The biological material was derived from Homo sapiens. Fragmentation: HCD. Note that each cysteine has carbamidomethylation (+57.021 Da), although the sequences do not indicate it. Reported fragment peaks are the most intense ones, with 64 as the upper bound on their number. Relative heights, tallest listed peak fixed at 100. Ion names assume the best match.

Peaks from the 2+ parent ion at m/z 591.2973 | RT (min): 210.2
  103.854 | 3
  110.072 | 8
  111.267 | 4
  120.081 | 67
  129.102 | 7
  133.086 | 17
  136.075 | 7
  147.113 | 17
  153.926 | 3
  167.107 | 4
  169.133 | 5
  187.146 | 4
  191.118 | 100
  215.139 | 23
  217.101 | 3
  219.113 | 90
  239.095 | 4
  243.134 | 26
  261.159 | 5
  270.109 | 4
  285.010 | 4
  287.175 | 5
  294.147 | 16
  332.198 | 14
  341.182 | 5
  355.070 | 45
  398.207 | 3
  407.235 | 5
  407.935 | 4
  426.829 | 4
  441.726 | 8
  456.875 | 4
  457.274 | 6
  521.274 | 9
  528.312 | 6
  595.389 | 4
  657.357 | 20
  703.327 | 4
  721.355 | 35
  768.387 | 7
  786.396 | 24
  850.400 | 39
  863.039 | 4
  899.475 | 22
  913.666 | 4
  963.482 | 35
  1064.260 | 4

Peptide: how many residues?
10 amino acid residues.

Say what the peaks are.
{"y1": 147.113, "y2": 294.147, "y3": 407.235, "y4": 521.274, "y6": 721.355, "y7": 850.400, "y8": 963.482, "b2": 219.113, "b3": 332.198, "y1-18": 129.102, "y4-64": 457.274, "y5-64": 528.312, "y6-64": 657.357, "y7-64": 786.396, "a2": 191.118, "internal-LE-28": 215.139, "internal-LE": 243.134, "internal-FL": 261.159, "imm F": 120.081}

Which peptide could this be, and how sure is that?
AFLEEANLM[Oxidation]K, probability 0.99

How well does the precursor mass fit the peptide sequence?
A theoretical m/z of 591.2972 puts the error at +0.2 ppm.

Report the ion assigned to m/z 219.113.
m/z 219.113 is b2: the first 2 residues (AF), charge 1+.